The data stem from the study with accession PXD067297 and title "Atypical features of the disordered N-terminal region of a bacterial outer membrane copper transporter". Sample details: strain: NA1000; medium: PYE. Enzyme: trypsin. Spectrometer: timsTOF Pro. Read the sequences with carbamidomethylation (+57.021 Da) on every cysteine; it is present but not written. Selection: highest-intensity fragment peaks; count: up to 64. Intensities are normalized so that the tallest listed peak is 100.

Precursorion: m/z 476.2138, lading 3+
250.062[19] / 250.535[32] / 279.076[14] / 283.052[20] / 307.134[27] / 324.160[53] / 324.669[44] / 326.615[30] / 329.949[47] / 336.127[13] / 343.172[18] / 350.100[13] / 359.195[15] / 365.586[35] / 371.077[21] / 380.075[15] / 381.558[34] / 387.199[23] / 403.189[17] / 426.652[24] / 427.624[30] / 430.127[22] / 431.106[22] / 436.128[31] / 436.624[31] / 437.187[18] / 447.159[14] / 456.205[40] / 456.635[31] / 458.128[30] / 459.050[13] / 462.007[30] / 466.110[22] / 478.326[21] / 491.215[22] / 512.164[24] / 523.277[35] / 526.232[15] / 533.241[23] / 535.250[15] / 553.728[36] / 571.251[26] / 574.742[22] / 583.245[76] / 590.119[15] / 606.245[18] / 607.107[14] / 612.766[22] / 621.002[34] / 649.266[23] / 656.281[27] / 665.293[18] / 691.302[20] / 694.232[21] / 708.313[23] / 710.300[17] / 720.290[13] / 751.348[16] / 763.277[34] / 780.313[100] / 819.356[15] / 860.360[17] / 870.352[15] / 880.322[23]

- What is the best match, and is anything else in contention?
    RETYDDNRDSR, 0.95

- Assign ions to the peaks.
  324.160 (y5²⁺), 571.251 (y9²⁺), 387.199 (b3 +RET), 665.293 (b5 +YD), 780.313 (b6 +D), 583.245 (b9²⁺ +NRD), 860.360 (y7-NH3), 533.241 (b4-NH3), 763.277 (b6-NH3), 574.742 (b9-NH3²⁺)